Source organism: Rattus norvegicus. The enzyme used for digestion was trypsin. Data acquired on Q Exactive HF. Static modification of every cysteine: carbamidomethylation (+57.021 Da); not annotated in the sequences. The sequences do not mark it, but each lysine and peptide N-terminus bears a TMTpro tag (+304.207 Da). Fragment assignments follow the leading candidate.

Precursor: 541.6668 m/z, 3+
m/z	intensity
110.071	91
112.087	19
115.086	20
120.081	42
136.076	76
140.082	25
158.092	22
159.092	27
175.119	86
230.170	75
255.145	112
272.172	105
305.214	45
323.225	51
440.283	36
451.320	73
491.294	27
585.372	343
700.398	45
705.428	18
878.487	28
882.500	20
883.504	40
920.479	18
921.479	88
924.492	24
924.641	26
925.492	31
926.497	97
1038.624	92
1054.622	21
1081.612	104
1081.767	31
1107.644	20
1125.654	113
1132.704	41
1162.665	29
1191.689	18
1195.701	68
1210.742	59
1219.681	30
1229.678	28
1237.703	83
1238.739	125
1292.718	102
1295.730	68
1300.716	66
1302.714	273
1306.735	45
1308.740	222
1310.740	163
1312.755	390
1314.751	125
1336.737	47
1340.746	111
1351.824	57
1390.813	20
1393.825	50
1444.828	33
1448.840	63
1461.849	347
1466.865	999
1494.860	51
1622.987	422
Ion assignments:
112.087,R-NH3 immonium
158.092,y(1)-NH3
159.092,W immonium
175.119,y(1)
255.145,y(2)-NH3
272.172,y(2)
305.214,intact tag
491.294,b(1)
585.372,y(5)
700.398,y(6)
1038.624,b(3)
1107.644,b(4)-H2O
1125.654,b(4)
1132.704,y(7)
1210.742,a(5)
1238.739,b(5)
1351.824,b(6)
1622.987,precursor
Suggested sequence: WKDSLIPR, probability 99%
Mods: only the fixed ones; Calculated mass: 1621.9801 Da; Precursor mass error: -0.9 ppm; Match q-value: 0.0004; Taxon: Rattus norvegicus; Stretches of unproven order: none